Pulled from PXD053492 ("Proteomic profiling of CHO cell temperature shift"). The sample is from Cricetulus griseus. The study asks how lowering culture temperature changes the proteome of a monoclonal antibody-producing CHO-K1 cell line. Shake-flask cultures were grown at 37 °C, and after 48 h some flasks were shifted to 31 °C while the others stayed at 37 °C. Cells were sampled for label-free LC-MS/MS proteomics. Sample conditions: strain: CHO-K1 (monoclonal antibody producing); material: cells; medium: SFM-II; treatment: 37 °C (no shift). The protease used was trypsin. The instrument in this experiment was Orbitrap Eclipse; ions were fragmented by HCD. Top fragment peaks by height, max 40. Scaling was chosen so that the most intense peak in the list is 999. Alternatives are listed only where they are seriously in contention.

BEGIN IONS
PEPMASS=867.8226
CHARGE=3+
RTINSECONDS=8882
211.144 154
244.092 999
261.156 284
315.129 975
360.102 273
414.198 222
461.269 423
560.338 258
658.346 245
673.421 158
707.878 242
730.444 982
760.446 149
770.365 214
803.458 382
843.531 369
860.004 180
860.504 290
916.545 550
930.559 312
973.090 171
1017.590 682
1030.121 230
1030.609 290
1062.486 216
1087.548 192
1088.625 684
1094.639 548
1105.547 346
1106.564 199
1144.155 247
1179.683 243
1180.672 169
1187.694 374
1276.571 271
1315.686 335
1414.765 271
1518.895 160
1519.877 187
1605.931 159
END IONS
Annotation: no assignments
Possible sequences: unassigned
Observed mass: 2600.446 Da